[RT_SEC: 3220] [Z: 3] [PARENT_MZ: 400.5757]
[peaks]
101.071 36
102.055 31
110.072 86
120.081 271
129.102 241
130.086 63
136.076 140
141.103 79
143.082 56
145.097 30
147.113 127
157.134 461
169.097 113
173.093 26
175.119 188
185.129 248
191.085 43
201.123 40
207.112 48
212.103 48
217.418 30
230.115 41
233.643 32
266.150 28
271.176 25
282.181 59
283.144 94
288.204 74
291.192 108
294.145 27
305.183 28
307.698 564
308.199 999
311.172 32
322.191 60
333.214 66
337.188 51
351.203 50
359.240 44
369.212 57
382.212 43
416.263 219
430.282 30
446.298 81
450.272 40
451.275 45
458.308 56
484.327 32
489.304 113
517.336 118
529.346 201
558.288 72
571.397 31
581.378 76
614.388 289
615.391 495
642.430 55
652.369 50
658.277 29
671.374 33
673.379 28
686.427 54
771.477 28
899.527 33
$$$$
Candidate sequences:
1. ATKQELLQLR, probability 90%
PTMs: none; Chemical formula: C52H94N16O16; Precursor mass error: +1.6 ppm; Matched intensity: 15%; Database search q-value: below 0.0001; Source protein: Cingulin (Cgn, P59242); Residues: 572-581; Organism: Mus musculus; Precursor neutral mass: 1198.705 Da
Assigned peaks:
416.26 y3
529.35 y4
175.12 y1
288.20 y2
558.29 b5
642.43 y5
450.27 y7²⁺
101.07 imm(Q)
899.53 y7
671.37 b6
102.06 imm(E)
145.10 a2
771.48 y6
173.09 b2
271.18 y2-NH3
Probable co-eluting peptide: LAPALSVK [z=2] - y1 147.11, b2 185.13, b3 282.18, y3 333.21, y4 446.30, y5 517.34, y6 614.39

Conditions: Derived from Mus musculus. Conditions of this sample: genotype: wild type; health: healthy. Proteolysis: trypsin. Instrument: Q Exactive HF-X; fragmentation: HCD.